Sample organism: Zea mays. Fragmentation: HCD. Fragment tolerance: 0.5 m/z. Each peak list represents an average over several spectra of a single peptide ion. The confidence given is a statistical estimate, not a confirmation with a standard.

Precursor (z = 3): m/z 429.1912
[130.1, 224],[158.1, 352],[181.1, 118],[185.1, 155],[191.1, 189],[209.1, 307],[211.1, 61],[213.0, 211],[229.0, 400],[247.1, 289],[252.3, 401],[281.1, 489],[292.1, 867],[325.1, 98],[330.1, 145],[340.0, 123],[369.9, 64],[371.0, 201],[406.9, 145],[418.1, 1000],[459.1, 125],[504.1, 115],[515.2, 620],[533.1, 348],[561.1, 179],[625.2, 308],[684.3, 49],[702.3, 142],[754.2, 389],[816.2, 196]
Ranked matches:
  M(ox)AHPDGENATAR (prob. 0.90)
Modified residues: oxidation on M1
Molecular formula: C50H80N18O20S
Explained intensity: 24%
Backbone bonds with an ion: 3 of 11
Residues the ladder does not order: M1-G6, A9-R12
What each peak is:
[130.1, 224] "?",[158.1, 352] "?",[181.1, 118] "?",[185.1, 155] "?",[191.1, 189] "a2",[209.1, 307] "?",[211.1, 61] "?",[213.0, 211] "?",[229.0, 400] "?",[247.1, 289] "?",[252.3, 401] "?",[281.1, 489] "?",[292.1, 867] "?",[325.1, 98] "?",[330.1, 145] "y3-NH3",[340.0, 123] "?",[369.9, 64] "?",[371.0, 201] "?",[406.9, 145] "?",[418.1, 1000] "y4",[459.1, 125] "?",[504.1, 115] "?",[515.2, 620] "?",[533.1, 348] "?",[561.1, 179] "?",[625.2, 308] "b6",[684.3, 49] "?",[702.3, 142] "?",[754.2, 389] "b7",[816.2, 196] "?"